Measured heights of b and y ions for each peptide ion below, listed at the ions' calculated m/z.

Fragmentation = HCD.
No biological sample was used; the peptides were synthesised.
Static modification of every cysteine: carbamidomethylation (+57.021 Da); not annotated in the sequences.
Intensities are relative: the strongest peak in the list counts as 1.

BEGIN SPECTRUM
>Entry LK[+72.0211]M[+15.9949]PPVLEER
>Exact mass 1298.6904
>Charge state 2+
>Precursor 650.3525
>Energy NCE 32
175.12: 0.17 (y1+)
304.16: 0.11 (y2+)
314.21: 0.73 (b2+)
371.71: 0.05 (y6++)
377.71: 0.01 (b6++)
420.23: 0.16 (y7++)
433.20: 0.02 (y3+)
461.24: 0.10 (b3+)
493.75: 0.10 (y8++)
546.29: 0.03 (y4+)
558.30: 0.01 (b4+)
593.81: 0.05 (y9++)
645.36: 0.02 (y5+)
655.35: 0.01 (b5+)
742.41: 0.20 (y6+)
839.46: 1.00 (y7+)
986.50: 0.37 (y8+)
996.54: 0.01 (b8+)
1125.59: 0.01 (b9+)
END SPECTRUM

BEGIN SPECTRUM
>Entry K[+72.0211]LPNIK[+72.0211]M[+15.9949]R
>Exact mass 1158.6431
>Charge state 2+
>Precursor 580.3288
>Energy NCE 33
175.12: 0.18 (y1+)
314.21: 0.21 (b2+)
322.15: 0.03 (y2+)
423.73: 0.58 (y6++)
480.27: 0.02 (y7++)
522.27: 0.07 (y3+)
525.30: 0.03 (b4+)
635.35: 0.07 (y4+)
749.40: 0.13 (y5+)
846.45: 1.00 (y6+)
959.53: 0.04 (y7+)
END SPECTRUM

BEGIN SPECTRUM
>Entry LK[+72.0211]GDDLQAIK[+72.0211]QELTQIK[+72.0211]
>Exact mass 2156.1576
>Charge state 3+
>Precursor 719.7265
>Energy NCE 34
110.07: 0.04 (y1++)
219.13: 0.01 (y1+)
314.21: 0.38 (b2+)
357.69: 0.16 (b6++)
371.23: 0.24 (b3+)
421.72: 0.20 (b7++)
457.23: 0.06 (b8++)
486.26: 0.12 (b4+)
561.32: 0.02 (y4+)
601.28: 1.00 (b5+)
613.83: 0.01 (b10++)
714.37: 0.39 (b6+)
836.46: 0.02 (y13++)
842.43: 0.28 (b7+)
913.46: 0.51 (b8+)
1026.55: 0.23 (b9+)
1226.66: 0.11 (b10+)
END SPECTRUM

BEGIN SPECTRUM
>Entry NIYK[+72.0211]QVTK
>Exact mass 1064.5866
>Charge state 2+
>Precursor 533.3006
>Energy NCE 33
147.11: 0.42 (y1+)
228.13: 0.20 (b2+)
347.23: 0.43 (y3+)
419.74: 0.14 (y6++)
460.25: 0.04 (b7++)
476.28: 0.33 (y7++)
719.37: 0.48 (b5+)
838.47: 1.00 (y6+)
919.49: 0.33 (b7+)
951.55: 0.39 (y7+)
END SPECTRUM

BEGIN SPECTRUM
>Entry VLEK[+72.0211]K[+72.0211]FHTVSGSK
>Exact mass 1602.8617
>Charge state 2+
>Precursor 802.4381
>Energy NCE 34
147.11: 0.38 (y1+)
213.16: 0.75 (b2+)
234.14: 0.24 (y2+)
291.17: 0.39 (y3+)
342.20: 0.12 (b3+)
378.20: 0.92 (y4+)
477.27: 0.35 (y5+)
542.32: 0.15 (b4+)
578.31: 0.66 (y6+)
631.84: 0.57 (y10++)
696.36: 0.38 (y11++)
715.37: 0.71 (y7+)
742.43: 0.08 (b5+)
752.90: 0.39 (y12++)
862.44: 1.00 (y8+)
1026.56: 0.16 (b7+)
1062.56: 0.77 (y9+)
1127.61: 0.18 (b8+)
1226.68: 0.08 (b9+)
1262.67: 0.48 (y10+)
1391.72: 0.54 (y11+)
END SPECTRUM

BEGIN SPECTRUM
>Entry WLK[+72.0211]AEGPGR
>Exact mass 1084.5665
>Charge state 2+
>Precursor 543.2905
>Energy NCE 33
175.12: 0.24 (y1+)
300.17: 0.07 (b2+)
329.19: 0.02 (y3+)
386.21: 0.36 (y4+)
393.71: 0.05 (y7++)
450.25: 0.04 (y8++)
500.29: 0.11 (b3+)
515.26: 0.23 (y5+)
571.32: 0.04 (b4+)
586.29: 0.56 (y6+)
700.37: 0.19 (b5+)
786.41: 1.00 (y7+)
899.49: 0.35 (y8+)
END SPECTRUM

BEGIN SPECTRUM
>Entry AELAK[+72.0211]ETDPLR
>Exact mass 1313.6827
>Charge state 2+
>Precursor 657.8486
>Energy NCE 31
175.12: 0.55 (y1+)
201.09: 0.75 (b2+)
288.20: 0.07 (y2+)
314.17: 0.54 (b3+)
385.21: 0.06 (b4+)
385.26: 1.00 (y3+)
465.75: 0.10 (y7++)
500.28: 0.16 (y4+)
501.27: 0.07 (y8++)
557.81: 0.06 (y9++)
585.32: 0.07 (b5+)
601.33: 0.32 (y5+)
622.33: 0.02 (y10++)
714.37: 0.07 (b6+)
730.37: 0.73 (y6+)
930.49: 0.57 (y7+)
1001.53: 0.36 (y8+)
1027.49: 0.03 (b9+)
1114.61: 0.18 (y9+)
1140.58: 0.01 (b10+)
END SPECTRUM

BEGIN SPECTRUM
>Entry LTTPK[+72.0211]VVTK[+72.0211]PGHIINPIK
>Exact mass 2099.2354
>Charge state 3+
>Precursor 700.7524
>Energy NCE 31
147.11: 0.80 (y1+)
215.14: 0.62 (b2+)
260.20: 0.06 (y2+)
307.18: 0.02 (b5++)
357.25: 0.28 (y3+)
413.24: 0.06 (b4+)
417.76: 0.13 (y7++)
446.27: 0.05 (y8++)
471.29: 0.22 (y4+)
494.80: 0.21 (y9++)
584.38: 0.19 (y5+)
594.86: 0.01 (y10++)
645.38: 0.11 (y11++)
694.92: 0.19 (y12++)
697.46: 0.16 (y6+)
702.40: 0.26 (b12++)
712.42: 0.02 (b6+)
744.45: 0.13 (y13++)
834.52: 0.02 (y7+)
844.51: 0.16 (y14++)
891.54: 0.06 (y8+)
893.04: 0.25 (y15++)
912.54: 0.04 (b8+)
943.56: 0.10 (y16++)
988.59: 1.00 (y9+)
1188.71: 0.01 (y10+)
1289.76: 0.15 (y11+)
1388.83: 0.10 (y12+)
1487.89: 0.04 (y13+)
END SPECTRUM

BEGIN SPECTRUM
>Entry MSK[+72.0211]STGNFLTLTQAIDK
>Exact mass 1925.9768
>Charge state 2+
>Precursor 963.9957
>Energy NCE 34
147.11: 0.49 (y1+)
262.14: 0.50 (y2+)
375.22: 0.34 (y3+)
419.20: 0.40 (b3+)
446.26: 0.62 (y4+)
506.23: 0.10 (b4+)
574.32: 0.29 (y5+)
675.37: 0.91 (y6+)
788.45: 0.43 (y7+)
833.43: 0.09 (b15++)
889.50: 1.00 (y8+)
925.41: 0.15 (b8+)
1002.58: 0.77 (y9+)
1149.65: 0.57 (y10+)
1252.62: 0.10 (b11+)
1263.69: 0.26 (y11+)
1320.72: 0.59 (y12+)
1421.76: 0.41 (y13+)
1508.80: 0.68 (y14+)
END SPECTRUM